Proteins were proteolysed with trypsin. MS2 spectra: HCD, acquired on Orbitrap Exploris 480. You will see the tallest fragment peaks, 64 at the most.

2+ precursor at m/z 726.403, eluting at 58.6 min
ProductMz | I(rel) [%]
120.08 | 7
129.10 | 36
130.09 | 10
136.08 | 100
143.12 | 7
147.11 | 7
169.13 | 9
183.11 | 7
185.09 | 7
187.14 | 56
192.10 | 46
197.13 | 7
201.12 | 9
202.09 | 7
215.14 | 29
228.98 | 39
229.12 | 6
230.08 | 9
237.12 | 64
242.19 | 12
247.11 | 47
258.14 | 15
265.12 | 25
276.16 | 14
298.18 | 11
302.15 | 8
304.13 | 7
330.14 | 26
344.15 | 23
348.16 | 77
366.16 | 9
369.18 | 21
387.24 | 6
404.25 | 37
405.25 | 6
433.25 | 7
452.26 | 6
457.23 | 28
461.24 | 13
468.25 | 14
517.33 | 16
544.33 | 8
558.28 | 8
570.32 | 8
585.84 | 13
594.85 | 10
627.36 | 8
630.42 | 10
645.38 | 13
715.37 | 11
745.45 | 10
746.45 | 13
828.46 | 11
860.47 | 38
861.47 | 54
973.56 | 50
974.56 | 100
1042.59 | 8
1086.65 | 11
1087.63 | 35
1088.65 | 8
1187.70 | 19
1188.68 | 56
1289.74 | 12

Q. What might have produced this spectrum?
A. YTTIIDDILKEK, 99%

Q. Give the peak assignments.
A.
ion	m/z
imm. Y	136.08
b3-H2O	348.16
a2	237.12
int. TI-CO	187.14
y8	973.56
b2-H2O	247.11
y7	860.47
y3	404.25
y1-H2O	129.10
int. TI	215.14
int. IIDD	457.23
b2	265.12
int. IDD	344.15
y10	1187.70
y4	517.33
y2-H2O	258.14
y2	276.16
b4-H2O	461.24
y10-NH3++	585.84
int. LK	242.19
y9	1086.65
y5	630.42
y6	745.45
y1-NH3	130.09
int. ID-CO	201.12
b3	366.16
y1	147.11
int. TI-H2O	197.13
int. ID	229.12